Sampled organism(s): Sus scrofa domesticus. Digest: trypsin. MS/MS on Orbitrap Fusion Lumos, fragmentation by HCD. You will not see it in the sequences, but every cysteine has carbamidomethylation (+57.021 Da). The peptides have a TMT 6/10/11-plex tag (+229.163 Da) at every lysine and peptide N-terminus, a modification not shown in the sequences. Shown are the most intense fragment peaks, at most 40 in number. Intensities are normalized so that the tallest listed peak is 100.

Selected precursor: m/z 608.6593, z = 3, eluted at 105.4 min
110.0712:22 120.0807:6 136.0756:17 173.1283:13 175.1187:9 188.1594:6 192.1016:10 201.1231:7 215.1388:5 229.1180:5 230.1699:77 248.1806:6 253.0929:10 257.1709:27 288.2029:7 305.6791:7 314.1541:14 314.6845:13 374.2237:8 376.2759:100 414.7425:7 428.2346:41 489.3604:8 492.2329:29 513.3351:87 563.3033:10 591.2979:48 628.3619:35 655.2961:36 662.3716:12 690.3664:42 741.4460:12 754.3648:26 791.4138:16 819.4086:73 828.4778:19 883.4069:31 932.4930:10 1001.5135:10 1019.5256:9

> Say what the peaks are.
376.2759 [y1], 513.3351 [y2], 257.1709 [y2++], 628.3619 [y3], 314.6845 [y3++], 741.4460 [y4], 828.4778 [y5], 414.7425 [y5++], 492.2329 [b2], 655.2961 [b3], 754.3648 [b4], 883.4069 [b5], 305.6791 [y3-H2O++], 428.2346 [b2-CH4SO], 591.2979 [b3-CH4SO], 690.3664 [b4-CH4SO], 819.4086 [b5-CH4SO], 932.4930 [b6-CH4SO], 1019.5256 [b7-CH4SO], 173.1283 [internal IS-CO], 201.1231 [internal IS], 229.1180 [internal VE], 253.0929 [internal DH], 110.0712 [Imm-H], 136.0756 [Imm-Y], 230.1699 [intact tag]

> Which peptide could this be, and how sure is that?
M(ox)DYVEISIDHK
Match probability: 0.99
Close rivals: nothing close